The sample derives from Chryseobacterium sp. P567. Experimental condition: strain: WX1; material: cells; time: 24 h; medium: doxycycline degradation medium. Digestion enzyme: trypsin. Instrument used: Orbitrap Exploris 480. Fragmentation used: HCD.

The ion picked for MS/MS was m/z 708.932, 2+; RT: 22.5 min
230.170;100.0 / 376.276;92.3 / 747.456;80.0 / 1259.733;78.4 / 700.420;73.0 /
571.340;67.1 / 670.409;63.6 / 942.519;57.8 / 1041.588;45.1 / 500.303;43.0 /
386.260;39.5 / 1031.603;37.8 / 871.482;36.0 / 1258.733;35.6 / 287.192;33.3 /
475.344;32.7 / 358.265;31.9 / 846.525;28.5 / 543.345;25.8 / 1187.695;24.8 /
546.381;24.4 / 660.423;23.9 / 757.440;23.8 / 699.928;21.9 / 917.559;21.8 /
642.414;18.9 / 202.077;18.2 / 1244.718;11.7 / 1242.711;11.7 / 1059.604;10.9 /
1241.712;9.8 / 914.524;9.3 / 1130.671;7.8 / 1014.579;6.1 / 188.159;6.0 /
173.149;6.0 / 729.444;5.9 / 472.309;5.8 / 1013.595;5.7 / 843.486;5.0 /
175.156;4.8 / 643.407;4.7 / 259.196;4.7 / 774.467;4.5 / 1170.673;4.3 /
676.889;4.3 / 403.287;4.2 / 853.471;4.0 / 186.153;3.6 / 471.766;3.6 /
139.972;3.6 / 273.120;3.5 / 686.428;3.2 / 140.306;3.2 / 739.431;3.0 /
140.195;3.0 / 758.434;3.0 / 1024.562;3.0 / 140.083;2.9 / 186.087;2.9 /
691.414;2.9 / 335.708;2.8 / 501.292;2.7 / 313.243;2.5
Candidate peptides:
1. (+229.16)-GVNAVSNAVK(+229.16) [high, 99%]
Precursor neutral mass: 1415.849 Da
Residues whose order the peaks leave open: none
Interpreted peaks:
- y1, 376.276
- y2, 475.344
- y3, 546.381
- y4, 660.423
- y5, 747.456
- y6, 846.525
- y7, 917.559
- y8, 1031.603
- y9, 1130.671
- b1, 287.192
- b2, 386.260
- b3, 500.303
- b4, 571.340
- b5, 670.409
- b6, 757.440
- b7, 871.482
- b8, 942.519
- b9, 1041.588
- y4-H2O, 642.414
- y5-H2O, 729.444
- y8-H2O, 1013.595
- y8-NH3, 1014.579
- b6-H2O, 739.431
- b7-H2O, 853.471
- b9-NH3, 1024.562
- a1, 259.196
- a2, 358.265
- a3, 472.309
- a4, 543.345
- a7, 843.486
- a8, 914.524
- precursor-H2O(2+), 699.928
- precursor-NH3(2+), 700.420
- internal-NA, 186.087
- internal-SNA, 273.120
- tag ion, 230.170